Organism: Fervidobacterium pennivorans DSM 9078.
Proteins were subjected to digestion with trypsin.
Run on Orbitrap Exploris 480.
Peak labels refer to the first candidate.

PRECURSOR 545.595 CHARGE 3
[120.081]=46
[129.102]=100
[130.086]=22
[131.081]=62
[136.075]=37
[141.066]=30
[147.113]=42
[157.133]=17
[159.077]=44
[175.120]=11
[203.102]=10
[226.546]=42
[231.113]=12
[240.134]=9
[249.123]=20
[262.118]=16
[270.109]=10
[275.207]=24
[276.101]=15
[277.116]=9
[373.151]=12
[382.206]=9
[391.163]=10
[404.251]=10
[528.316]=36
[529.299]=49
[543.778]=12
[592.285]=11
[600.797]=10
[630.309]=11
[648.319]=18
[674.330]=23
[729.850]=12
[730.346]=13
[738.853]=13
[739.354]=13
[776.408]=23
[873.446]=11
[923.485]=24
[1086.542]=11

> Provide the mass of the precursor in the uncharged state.
1633.763 Da. Working: subtract the proton mass 1.00728 from the m/z, then multiply by 3.

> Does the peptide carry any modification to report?
Yes. To be listed: deamidation on N10.

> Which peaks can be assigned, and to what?
mz,ion
147.113,y1
275.207,y2
404.251,y3
648.319,y5
776.408,y6
923.485,y7
1086.542,y8
543.778,y8^2
600.797,y9^2
674.330,y10^2
738.853,y11^2
159.077,b2
129.102,y1-18
130.086,y1-17
630.309,y5-18
592.285,y9-17^2
729.850,y11-18^2
730.346,y11-17^2
141.066,b2-18
270.109,b3-18
131.081,a2
249.123,int EF-28
262.118,int FN
277.116,int EF
373.151,int EFN-18
391.163,int EFN
120.081,immonium F
136.075,immonium Y
739.354,y11^2 isotope

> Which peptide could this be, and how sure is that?
- GTEFNYFKEN[Deamidated]EKK	98%

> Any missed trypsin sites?
Missed after K8 and K12; count 2.

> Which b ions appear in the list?
b2.

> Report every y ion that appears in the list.
y1, y2, y3, y5, y6, y7, y8, y9, y10 and y11.

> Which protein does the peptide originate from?
ABC-type dipeptide transport system, periplasmic component (Ferpe_1837, H9UEE5), residues 277 to 289.